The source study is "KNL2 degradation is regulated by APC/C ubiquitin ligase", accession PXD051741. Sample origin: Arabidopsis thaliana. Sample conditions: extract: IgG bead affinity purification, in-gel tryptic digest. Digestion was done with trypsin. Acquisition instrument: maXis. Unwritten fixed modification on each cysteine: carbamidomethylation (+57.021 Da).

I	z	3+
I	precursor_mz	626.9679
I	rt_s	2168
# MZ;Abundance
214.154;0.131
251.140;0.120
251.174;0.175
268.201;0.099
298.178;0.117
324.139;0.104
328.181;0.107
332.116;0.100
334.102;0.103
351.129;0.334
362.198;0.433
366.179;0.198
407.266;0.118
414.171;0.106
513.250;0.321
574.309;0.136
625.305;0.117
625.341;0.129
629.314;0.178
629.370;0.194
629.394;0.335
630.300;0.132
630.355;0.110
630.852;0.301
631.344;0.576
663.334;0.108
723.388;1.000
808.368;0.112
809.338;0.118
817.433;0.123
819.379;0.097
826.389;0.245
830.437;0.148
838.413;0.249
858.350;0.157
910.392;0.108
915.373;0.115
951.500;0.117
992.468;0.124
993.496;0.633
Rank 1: QLGPGSGDDTLDPLSHNR (90%)
Modified residues: none; Monoisotopic mass: 1877.8868 Da; Mass error: -2.6 ppm; Bonds covered: 5 of 17; Observed mass: 1877.882 Da
Assignments:
* 214.154 = a2
* 298.178 = PLS internal
* 362.198 = y6²⁺
* 513.250 = y4
* 723.388 = y6
* 809.338 = b9-H2O
* 819.379 = y16²⁺
* 838.413 = y7
* 910.392 = b10-H2O
* 951.500 = y8